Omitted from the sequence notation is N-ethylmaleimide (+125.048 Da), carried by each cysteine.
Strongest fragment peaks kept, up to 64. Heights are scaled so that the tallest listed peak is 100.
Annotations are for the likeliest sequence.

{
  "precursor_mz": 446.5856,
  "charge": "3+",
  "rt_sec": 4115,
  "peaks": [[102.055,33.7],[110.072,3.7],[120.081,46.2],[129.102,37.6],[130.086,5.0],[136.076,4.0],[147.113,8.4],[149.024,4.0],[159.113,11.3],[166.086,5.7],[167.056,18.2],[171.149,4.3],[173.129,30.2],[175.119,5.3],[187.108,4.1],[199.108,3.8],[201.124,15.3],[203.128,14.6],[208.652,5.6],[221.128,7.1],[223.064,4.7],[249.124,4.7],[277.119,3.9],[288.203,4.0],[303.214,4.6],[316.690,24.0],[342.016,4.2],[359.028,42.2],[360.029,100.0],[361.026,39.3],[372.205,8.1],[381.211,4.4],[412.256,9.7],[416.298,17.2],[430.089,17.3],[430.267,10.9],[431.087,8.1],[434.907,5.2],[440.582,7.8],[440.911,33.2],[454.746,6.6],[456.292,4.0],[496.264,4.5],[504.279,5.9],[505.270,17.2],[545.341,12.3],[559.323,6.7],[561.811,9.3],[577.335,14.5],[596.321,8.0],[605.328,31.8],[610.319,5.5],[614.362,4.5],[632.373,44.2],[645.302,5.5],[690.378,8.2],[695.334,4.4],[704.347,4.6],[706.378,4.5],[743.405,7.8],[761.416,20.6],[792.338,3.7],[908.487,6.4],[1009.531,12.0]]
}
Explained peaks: y1 +K (147.113), y2 +R (303.214), y3 +I (416.298), y3++ (208.652), y4 +E (545.341), y5 +S (632.373), y5++ (316.690), y6 +E (761.416), y6++ (381.211), y7 +F (908.487), y7++ (454.746), y8 +T (1009.531), y8++ (505.270), y9++ +I (561.811), y10++ +S (605.328), b4 (430.267), b5 +F (577.335), b6 +E (706.378), b10++ (596.321), y1-H2O (129.102), y1-NH3 (130.086), y5-H2O (614.362), y6-H2O (743.405), y6-H2O++ (372.205), y8-H2O++ (496.264), b2-NH3 (199.108), b4-H2O (412.256), b5-H2O (559.323), precursor-H2O+++ (440.582), precursor-NH3+++ (440.911), SI-CO internal (173.129), SI internal (201.124), TF-CO internal (221.128), TF internal (249.124), FE internal (277.119), E immonium (102.055), F immonium (120.081)
Peptide: KSITFESEIRK
Confidence in the match: near certain, 99%
Mods: none; Elemental formula: C59H100N16O19; Calculated mass: 1336.7351 Da; Precursor error: -0.1 ppm; Intensity explained: 61%; Bonds covered: 10 of 10; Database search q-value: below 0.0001; Protein's organism: Drosophila melanogaster; Neutral mass: 1336.735 Da; Stretches of unproven order: none

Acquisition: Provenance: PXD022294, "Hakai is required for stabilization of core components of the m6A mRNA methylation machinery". Material from Drosophila melanogaster was analysed. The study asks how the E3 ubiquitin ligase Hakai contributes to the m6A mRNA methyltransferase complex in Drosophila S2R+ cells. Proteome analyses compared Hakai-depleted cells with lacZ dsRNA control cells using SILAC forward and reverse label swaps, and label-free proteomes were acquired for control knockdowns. Conditions of this sample: strain: S2R+; material: cells; genotype: control knockdown (lacZ dsRNA). Digestion: trypsin. Recorded with HCD fragmentation (instrument: Q Exactive Plus).